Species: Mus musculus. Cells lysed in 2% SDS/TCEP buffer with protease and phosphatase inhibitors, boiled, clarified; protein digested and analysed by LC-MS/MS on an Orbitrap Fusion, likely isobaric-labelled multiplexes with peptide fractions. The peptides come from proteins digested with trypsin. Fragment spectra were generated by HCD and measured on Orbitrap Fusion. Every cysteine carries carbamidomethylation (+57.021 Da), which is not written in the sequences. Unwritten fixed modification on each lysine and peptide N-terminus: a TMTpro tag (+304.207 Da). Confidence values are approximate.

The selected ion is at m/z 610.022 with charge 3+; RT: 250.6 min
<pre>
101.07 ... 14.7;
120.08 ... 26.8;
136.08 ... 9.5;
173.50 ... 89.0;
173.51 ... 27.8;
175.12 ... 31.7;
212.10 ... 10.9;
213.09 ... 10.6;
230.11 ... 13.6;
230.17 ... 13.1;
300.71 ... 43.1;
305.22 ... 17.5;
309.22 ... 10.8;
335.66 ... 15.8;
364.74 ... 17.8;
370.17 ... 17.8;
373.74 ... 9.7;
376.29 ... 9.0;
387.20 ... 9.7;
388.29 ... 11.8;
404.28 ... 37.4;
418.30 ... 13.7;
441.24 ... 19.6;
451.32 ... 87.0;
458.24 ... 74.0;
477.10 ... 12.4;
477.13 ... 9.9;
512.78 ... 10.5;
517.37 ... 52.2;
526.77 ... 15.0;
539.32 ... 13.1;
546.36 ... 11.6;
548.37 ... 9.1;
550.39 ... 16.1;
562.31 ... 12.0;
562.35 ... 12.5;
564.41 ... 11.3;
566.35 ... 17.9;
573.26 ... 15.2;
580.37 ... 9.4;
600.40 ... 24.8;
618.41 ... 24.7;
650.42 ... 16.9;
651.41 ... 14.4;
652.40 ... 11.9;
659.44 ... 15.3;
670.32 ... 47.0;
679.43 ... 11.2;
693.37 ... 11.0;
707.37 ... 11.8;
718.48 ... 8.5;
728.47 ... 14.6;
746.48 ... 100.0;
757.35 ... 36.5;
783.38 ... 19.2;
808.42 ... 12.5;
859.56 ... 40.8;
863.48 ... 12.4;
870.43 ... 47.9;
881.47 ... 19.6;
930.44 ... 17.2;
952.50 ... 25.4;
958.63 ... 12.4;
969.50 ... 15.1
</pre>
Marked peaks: y1 175.12 | y3 387.20 | y4 458.24 | y5 573.26 | y6 670.32 | y6++ 335.66 | y7 757.35 | y8 870.43 | y9 969.50 | b1 404.28 | b2 517.37 | b3 618.41 | b4 746.48 | b5 859.56 | b6 958.63 | y3-NH3 370.17 | b3-H2O 600.40 | b4-H2O 728.47 | a1 376.29 | a4 718.48 | int TQ-H2O 212.10 | int PD 213.09 | int TQ 230.11 | immonium Q 101.07 | tag ion 305.22
Proposed peptide: VLTQLVLSPDAPDR (prob. 0.99)
Mods: only the fixed ones; Calculated mass: 1827.0427 Da; Bond coverage: 12 of 13; From protein: RNA polymerase II subunit A C-terminal domain phosphatase (Ctdp1, Q7TSG2); Residues: 657-670; Organism: Mus musculus; Measured neutral mass: 1827.044 Da; Residues the ladder does not order: P12-D13